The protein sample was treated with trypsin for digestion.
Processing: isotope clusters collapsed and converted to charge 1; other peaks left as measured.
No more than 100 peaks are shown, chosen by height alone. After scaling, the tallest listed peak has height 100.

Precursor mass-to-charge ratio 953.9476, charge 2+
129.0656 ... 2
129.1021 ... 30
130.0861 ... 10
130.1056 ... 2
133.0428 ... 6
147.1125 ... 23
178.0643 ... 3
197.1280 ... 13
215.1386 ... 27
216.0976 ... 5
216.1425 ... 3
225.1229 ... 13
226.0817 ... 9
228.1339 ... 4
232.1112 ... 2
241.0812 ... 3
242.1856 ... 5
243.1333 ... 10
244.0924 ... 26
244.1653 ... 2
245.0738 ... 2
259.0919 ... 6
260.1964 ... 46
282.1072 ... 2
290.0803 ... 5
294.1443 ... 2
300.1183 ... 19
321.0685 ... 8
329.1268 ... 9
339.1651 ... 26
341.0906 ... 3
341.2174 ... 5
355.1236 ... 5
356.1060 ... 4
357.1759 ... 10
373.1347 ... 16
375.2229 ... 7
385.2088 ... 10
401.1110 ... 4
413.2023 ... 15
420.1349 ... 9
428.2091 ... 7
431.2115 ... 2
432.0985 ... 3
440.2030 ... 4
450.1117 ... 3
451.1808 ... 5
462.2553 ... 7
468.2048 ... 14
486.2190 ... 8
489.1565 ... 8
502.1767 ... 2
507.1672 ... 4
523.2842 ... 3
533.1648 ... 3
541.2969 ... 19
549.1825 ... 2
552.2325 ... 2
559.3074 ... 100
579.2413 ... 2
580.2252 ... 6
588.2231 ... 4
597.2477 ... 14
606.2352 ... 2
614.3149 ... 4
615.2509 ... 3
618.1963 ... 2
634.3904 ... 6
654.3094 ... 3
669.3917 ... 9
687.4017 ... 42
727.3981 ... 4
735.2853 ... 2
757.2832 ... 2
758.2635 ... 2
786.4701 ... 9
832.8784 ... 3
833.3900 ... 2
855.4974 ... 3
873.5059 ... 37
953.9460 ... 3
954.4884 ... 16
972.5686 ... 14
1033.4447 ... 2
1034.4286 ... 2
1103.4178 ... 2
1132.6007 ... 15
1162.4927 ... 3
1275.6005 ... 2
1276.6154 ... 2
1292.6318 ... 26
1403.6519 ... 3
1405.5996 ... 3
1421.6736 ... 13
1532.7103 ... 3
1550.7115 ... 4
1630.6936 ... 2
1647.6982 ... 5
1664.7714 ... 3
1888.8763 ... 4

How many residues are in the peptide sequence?
Residue count: 16.

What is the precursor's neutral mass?
By the relation M = (m/z − 1.00728) × 2, M is 1905.881 Da.

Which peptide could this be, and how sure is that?
ELNEEC(+57.02)C(+57.02)VSVKPSDLK [0.99]

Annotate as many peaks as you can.
y1 +K (147.1125), y2 +L (260.1964), y3 +D (375.2229), y4 +S (462.2553), y5 +P (559.3074), y6 +K (687.4017), y7 +V (786.4701), y8 +S (873.5059), y9 +V (972.5686), y10 +C(+57.02) (1132.6007), y11 +C(+57.02) (1292.6318), y12 +E (1421.6736), y13 +E (1550.7115), y14 +N (1664.7714), y14++ (832.8784), b2 +EL (243.1333), b3 +N (357.1759), b4 +E (486.2190), b14 (1647.6982), y1-H2O (129.1021), y1-NH3 (130.0861), y2-H2O (242.1856), y5-H2O (541.2969), y6-H2O (669.3917), y8-H2O (855.4974), y11-NH3 (1275.6005), y12-H2O (1403.6519), y13-H2O (1532.7103), b2-H2O (225.1229), b3-H2O (339.1651), b4-H2O (468.2048), b5-H2O (597.2477), b6-H2O (757.2832), b6-NH3 (758.2635), b9-H2O (1103.4178), a2 (215.1386), p++ (953.9460), int. NE-CO (216.0976), int. NE-H2O (226.0817), int. LN (228.1339), int. EE-H2O (241.0812), int. NE (244.0924), int. EE (259.0919), int. PSD-H2O (282.1072), int. EC(+57.02) (290.0803), int. PSD (300.1183), int. C(+57.02)C(+57.02) (321.0685), int. NEE-H2O (355.1236), int. NEE (373.1347), int. PSDL (413.2023), int. C(+57.02)C(+57.02)V (420.1349), int. EC(+57.02)C(+57.02)-H2O (432.0985), int. EC(+57.02)C(+57.02) (450.1117), int. C(+57.02)C(+57.02)VS (507.1672), int. NEEC(+57.02) (533.1648), int. EC(+57.02)C(+57.02)V (549.1825), imm(C(cam)) (133.0428), y1-H2O isotope (130.1056), a2 isotope (216.1425)

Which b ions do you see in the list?
b2, b3, b4 and b14.

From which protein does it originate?
Oxidized purine nucleoside triphosphate hydrolase (SFRICE_041198, A0A2H1X285, Spodoptera frugiperda), residues 52 to 67 (not unique: other genes encoding it, 1).